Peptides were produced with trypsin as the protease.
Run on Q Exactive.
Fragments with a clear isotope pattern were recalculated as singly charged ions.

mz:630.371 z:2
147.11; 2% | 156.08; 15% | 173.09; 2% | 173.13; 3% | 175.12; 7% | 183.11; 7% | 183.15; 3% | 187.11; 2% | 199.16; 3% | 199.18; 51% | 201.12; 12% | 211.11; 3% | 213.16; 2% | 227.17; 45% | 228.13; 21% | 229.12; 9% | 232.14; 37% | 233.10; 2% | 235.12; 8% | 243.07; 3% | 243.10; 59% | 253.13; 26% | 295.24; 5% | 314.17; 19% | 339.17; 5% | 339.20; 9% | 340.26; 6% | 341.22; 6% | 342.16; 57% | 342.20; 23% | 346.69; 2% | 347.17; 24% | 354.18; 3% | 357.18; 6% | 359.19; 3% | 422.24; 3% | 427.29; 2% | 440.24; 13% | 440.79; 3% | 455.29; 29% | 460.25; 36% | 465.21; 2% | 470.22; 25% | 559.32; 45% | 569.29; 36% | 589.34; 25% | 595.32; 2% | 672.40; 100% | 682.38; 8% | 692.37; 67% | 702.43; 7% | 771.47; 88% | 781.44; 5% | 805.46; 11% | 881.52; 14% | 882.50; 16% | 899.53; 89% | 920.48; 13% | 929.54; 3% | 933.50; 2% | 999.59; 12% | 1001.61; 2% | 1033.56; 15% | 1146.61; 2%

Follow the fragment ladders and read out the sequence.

The precursor sits at m/z 630.371 with charge 2+, so the neutral mass is 1258.727 Da.

The y series goes from the C-terminus, and its starting value is water plus a proton (19.018):
y1 156.08: +137.06 = H
y2 253.13: +97.05 = P
y3 354.18: +101.05 = T
y5 595.32: +241.14 = a gap that may be L/I + Q (this step gives no order)
y6 692.37: +97.05 = P
y7 805.46: +113.09 = L/I
y8 920.48: +115.02 = D
y9 1033.56: +113.08 = L/I
Whole peptide (MH+) minus the last y ion: 226.17 = possibly L/I + L/I

b ions in order from the N-terminus, measured from a proton (1.007):
b2 227.17: +226.16 = possibly L/I + L/I
b3 340.26: +113.09 = L/I
b4 455.29: +115.03 = D

These steps get as far as <gap 226.16>LDLP<gap 241.14>TPH, leaving the gaps open. Read L as L or I.

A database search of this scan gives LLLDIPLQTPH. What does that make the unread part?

The gap of 226.16 is LL, calculated 226.168.
The gap of 241.14 is LQ, calculated 241.143.
Peptide mass: 1258.729 Da (calculated).

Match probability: 99%
What each peak is: {"y1": 156.08, "a2": 199.18, "b2": 227.17, "y2-18": 235.12, "y2": 253.13, "int(PLQ)": 339.20, "b3": 340.26, "int(LLD)": 342.20, "y6(2+)": 346.69, "y3": 354.18, "a4": 427.29, "b4": 455.29, "y4-17": 465.21, "y5": 595.32, "y6": 692.37, "y7": 805.46, "y8": 920.48, "y9": 1033.56}